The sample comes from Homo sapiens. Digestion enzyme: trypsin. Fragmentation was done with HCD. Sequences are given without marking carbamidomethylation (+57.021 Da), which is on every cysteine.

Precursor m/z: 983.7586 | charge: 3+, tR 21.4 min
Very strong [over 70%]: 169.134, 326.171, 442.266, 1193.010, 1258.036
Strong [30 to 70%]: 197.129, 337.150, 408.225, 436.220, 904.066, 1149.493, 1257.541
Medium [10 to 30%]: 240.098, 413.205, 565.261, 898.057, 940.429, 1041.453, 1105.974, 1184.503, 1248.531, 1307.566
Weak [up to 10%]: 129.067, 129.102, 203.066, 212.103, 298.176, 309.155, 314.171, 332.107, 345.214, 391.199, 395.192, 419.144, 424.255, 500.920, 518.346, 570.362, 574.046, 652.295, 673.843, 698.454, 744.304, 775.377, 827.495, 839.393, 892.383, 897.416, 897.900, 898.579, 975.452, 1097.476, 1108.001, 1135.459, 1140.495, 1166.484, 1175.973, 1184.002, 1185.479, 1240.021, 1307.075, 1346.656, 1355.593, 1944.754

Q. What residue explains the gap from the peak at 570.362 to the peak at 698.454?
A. The distance between the peaks is 128.092, which fits the residue mass of lysine (K), 128.095.

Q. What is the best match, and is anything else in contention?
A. {"[Gln->pyro-Glu]-QQPVESSEDSSDESDSSSEEEKKPPTK": "firm, 99%"}

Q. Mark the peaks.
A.
  129.10 y1-H2O
  169.13 internal PV-CO
  197.13 internal PV
  203.07 internal DS
  212.10 a2
  240.10 b2
  309.16 a3
  326.17 internal PVE
  332.11 internal SED
  337.15 b3
  345.21 y3
  408.23 a4
  413.21 internal PVES
  419.14 internal SSED
  424.26 y4-H2O
  436.22 b4
  442.27 y4
  565.26 b5
  570.36 y5
  652.30 b6
  673.84 y12²⁺
  698.45 y6
  827.50 y7
  839.39 y15²⁺
  904.07 y25³⁺
  940.43 y17²⁺
  1041.45 y19²⁺
  1105.97 y20²⁺
  1140.50 y21-H2O²⁺
  1149.49 y21²⁺
  1184.00 y22-H2O²⁺
  1184.50 y22-NH3²⁺
  1193.01 y22²⁺
  1248.53 y23-H2O²⁺
  1257.54 y23²⁺
  1258.04 y23²⁺ 13C
  1307.08 y24²⁺
  1307.57 y24²⁺ 13C
  1355.59 y25²⁺